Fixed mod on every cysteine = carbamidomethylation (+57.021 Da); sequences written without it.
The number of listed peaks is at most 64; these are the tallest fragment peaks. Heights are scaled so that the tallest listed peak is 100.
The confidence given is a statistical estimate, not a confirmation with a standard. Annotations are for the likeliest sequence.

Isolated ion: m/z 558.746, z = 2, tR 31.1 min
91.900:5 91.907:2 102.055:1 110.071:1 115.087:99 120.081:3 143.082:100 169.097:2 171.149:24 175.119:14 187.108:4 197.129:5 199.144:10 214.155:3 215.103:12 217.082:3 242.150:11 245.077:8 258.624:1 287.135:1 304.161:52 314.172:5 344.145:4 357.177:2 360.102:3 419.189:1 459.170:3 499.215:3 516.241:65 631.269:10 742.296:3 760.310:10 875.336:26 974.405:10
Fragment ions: {"y1": 175.119, "y2": 304.161, "y3": 419.189, "y4": 516.241, "y4++": 258.624, "y5": 631.269, "y6": 760.310, "y7": 875.336, "y8": 974.405, "b1": 143.082, "b2": 242.150, "b3": 357.177, "y2-NH3": 287.135, "y4-NH3": 499.215, "y6-H2O": 742.296, "a1": 115.087, "a2": 214.155, "internal VD-CO": 187.108, "internal VD": 215.103, "internal DE-CO": 217.082, "internal DE": 245.077, "internal VDE": 344.145, "internal DED": 360.102, "internal VDED": 459.170, "Imm-E": 102.055}
Best candidate: [Carbamyl]-VVDEDPDER, very strong
Modified residues: carbamylation on the N-terminus
Theoretical neutral mass: 1115.4731 Da
Cleavages seen: 8 of 8
Protein: Cyclic AMP-responsive element-binding protein 5 (CREB5, Q02930)
Protein's organism: Homo sapiens
Residues the ladder does not order: none

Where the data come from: Organism: Homo sapiens. Digestion was done with trypsin. Ion dissociation was performed by HCD.